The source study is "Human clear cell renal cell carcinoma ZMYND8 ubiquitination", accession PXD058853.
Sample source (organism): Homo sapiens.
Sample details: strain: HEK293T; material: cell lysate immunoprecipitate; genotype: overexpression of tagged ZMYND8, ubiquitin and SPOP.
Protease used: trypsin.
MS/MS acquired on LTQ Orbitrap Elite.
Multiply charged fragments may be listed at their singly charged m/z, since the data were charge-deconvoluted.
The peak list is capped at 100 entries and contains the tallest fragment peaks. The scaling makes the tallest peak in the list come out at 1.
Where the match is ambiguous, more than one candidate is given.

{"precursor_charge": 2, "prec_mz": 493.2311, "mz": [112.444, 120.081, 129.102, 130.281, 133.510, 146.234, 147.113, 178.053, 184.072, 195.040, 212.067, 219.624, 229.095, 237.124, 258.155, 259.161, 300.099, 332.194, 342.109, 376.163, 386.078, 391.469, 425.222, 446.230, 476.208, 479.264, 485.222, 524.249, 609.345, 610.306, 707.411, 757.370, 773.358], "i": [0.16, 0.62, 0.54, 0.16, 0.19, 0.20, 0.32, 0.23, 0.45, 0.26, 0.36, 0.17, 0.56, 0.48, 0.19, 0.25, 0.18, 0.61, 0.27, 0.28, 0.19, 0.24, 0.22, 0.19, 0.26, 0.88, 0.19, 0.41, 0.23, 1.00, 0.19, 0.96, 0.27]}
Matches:
- NNFMFGQK - very high, 99%
Modifications: none | Formula: C44H64N12O12S | Calculated monoisotopic mass: 984.4487 Da | Precursor error: -1.1 ppm | Share of listed intensity explained: 52% | Backbone bonds with an ion: 5 of 7 | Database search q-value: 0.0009 | Cleavage: one end was not made by the enzyme
Annotated peaks: {"y1": 147.11, "y3": 332.19, "y4": 479.26, "y5": 610.31, "y6": 757.37, "b2": 229.10, "b3": 376.16, "y1-H2O": 129.10, "b2-NH3": 212.07, "immonium F": 120.08}